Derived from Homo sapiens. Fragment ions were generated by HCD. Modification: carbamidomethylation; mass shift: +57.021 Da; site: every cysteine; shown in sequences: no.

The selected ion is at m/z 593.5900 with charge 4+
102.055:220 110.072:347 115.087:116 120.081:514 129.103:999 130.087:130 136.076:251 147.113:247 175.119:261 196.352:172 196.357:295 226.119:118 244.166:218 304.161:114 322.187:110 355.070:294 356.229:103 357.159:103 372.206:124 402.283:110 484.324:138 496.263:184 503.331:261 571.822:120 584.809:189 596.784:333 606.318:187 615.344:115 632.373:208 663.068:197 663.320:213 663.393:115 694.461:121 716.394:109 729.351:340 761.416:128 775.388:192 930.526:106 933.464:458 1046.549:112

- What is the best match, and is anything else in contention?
  #1 KNLKPIKPMQFLGDEETVRK [99%]

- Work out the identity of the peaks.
  102.055 [imm(E)] | 120.081 [imm(F)] | 129.103 [y1-H2O] | 130.087 [y1-NH3] | 147.113 [y1] | 226.119 [b2-NH3] | 356.229 [b3] | 357.159 [int. PMQ] | 372.206 [y6-H2O++] | 402.283 [y3] | 484.324 [b4] | 503.331 [y4] | 615.344 [y5-NH3] | 632.373 [y5] | 663.393 [b11++] | 694.461 [b6] | 761.416 [y6] | 775.388 [y13++] | 933.464 [y8] | 1046.549 [y9]

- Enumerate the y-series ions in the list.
  y1, y3, y4, y5, y6, y8, y9 and y13.

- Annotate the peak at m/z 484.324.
  m/z 484.324, ion b4, the first 4 residues (KNLK), charge 1+.